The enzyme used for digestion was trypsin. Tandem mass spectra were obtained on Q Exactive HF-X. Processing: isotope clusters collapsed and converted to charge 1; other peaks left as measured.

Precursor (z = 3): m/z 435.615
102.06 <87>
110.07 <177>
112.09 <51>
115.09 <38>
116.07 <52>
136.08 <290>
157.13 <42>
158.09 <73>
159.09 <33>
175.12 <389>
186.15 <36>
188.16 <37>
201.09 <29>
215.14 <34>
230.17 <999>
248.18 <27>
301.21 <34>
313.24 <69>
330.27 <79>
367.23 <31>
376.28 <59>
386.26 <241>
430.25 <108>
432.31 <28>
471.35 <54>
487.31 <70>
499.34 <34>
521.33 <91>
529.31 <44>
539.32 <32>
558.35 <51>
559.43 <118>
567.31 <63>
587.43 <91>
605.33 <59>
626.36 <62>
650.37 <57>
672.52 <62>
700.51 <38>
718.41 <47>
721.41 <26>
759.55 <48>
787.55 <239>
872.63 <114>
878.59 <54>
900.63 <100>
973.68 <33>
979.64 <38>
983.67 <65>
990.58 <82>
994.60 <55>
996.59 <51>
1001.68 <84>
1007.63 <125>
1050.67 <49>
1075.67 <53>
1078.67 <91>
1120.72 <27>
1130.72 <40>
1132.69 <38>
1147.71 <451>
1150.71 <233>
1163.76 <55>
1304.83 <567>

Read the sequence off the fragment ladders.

With a charge of 3+, the precursor at m/z 435.615 amounts to 1303.823 Da as a neutral molecule.

Stepping through the y ions from the C-terminus, beginning from water plus a proton (19.018):
y1 175.12: +156.10 = R
y? 605.33: +430.21 = a gap, left open
y? 718.41: +113.08 = L/I
MH+ minus the last y ion: 586.42 = K(+229.16) with the terminal +229.16

b ladder, starting at 1.007 for a proton, read from the N-terminus:
b1 587.43: +586.42 = K(+229.16) with the terminal +229.16
b2 700.51: +113.08 = L/I
b3 787.55: +87.04 = S
b4 900.63: +113.08 = L/I
b5 1001.68: +101.05 = T
b6 1130.72: +129.04 = E
End of the b ladder to MH+ - H2O: 156.10 = R

Answer: the peptide is (tmt)-K(tmt)ISITER, with calculated mass 1303.823 Da. Telling L from I takes more than these masses.

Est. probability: 99%
Identified fragments: 102.06 immonium E, 112.09 immonium R-NH3, 158.09 y1-NH3, 175.12 y1, 230.17 whole tag, 559.43 a1, 587.43 b1, 605.33 y5, 672.52 a2, 700.51 b2, 718.41 y6, 759.55 a3, 787.55 b3, 872.63 a4, 900.63 b4, 973.68 a5, 983.67 b5-H2O, 1001.68 b5, 1130.72 b6, 1304.83 prec